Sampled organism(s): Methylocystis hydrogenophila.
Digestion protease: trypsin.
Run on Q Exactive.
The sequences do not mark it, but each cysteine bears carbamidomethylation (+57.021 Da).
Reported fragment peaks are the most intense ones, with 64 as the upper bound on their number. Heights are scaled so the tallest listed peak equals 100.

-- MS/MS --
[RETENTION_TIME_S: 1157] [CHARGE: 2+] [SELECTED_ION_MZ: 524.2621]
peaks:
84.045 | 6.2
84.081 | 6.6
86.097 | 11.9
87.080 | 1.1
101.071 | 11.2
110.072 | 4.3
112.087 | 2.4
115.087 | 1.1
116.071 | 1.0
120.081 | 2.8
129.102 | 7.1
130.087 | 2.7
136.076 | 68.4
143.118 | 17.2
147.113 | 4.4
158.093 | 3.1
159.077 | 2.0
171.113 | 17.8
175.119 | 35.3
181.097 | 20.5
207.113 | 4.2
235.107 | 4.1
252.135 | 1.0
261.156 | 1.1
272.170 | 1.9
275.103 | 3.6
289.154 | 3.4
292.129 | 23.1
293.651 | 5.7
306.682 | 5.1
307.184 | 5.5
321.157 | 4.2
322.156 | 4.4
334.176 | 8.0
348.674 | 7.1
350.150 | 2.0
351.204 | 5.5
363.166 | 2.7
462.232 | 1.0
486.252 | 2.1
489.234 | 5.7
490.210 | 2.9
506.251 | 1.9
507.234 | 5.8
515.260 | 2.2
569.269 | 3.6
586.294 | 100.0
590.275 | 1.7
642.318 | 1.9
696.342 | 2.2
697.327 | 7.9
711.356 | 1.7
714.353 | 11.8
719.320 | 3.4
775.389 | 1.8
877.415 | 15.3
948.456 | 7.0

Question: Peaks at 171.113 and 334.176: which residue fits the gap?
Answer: Gap: 163.063 | Match: tyrosine (Y) | Residue mass: 163.063

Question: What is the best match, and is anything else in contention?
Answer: VAYQPAQDR
Match probability: 0.99

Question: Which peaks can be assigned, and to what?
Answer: Imm-Q-NH3 at 84.045, Imm-Q at 101.071, Imm-R-NH3 at 112.087, Imm-Y at 136.076, a(2) at 143.118, y(1)-NH3 at 158.093, b(2) at 171.113, y(1) at 175.119, internal AY-CO at 207.113, internal AY at 235.107, internal YQ at 292.129, y(5)^2 at 293.651, b(3) at 334.176, y(6)-H2O^2 at 348.674, internal AYQ at 363.166, b(4) at 462.232, p-H2O^2 at 515.260, y(5)-NH3 at 569.269, y(5) at 586.294, y(6)-H2O at 696.342, y(6)-NH3 at 697.327, y(6) at 714.353, y(7) at 877.415, y(8) at 948.456

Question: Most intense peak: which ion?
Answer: The m/z 586.294 peak is y(5), meaning the last 5 residues (PAQDR), charge 1+.

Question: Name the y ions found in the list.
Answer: y1, y5, y6, y7 and y8.

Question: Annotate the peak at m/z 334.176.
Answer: The annotation at m/z 334.176 is b(3), which stands for the first 3 residues (VAY), charge 1+.